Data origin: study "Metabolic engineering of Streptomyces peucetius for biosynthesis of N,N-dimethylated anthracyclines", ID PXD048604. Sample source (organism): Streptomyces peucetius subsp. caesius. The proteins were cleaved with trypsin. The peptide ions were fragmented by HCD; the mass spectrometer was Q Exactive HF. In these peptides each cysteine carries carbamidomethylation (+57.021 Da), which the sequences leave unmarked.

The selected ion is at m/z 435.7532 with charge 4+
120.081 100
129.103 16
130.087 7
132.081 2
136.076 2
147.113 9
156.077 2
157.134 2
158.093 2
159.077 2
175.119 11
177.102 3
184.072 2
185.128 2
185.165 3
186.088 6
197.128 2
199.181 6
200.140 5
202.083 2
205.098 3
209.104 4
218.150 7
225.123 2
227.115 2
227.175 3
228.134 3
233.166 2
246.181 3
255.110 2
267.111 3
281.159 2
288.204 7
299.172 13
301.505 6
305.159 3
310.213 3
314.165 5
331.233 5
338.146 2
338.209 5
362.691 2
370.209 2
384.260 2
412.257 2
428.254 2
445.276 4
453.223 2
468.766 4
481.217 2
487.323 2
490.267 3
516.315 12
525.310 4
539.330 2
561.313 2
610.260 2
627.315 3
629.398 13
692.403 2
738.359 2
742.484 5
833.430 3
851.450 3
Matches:
1. FGGSAAHEKLLLANLAK, 99%
Modifications: none; Molecular formula: C79H130N22O22; Calculated mass: 1738.9730 Da; Precursor mass error: +6.1 ppm; Explained intensity: 70%; Cleavages seen: 8 of 16; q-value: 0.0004; From protein: Large ribosomal subunit protein bL17 (rplQ, A0ABY6IA28); Residues: 10-26; Protein's organism: Streptomyces peucetius
Explained peaks: 120.081 imm(F); 129.103 y1-18; 130.087 y1-17; 147.113 y1; 157.134 internal-LA-28; 158.093 internal-AN-28; 159.077 internal-SA; 177.102 a2; 184.072 internal-GGS-18; 185.128 internal-LA; 186.088 internal-AN; 199.181 internal-LL-28; 200.140 y2-18; 202.083 internal-GGS; 205.098 b2; 209.104 internal-AH; 218.150 y2; 227.175 internal-LL; 228.134 internal-NL; 267.111 internal-HE; 299.172 internal-LAN; 331.233 y3; 338.146 internal-AHE; 370.209 internal-ANLA; 412.257 internal-LLAN; 428.254 y4-17; 445.276 y4; 516.315 y5; 629.398 y6; 742.484 y7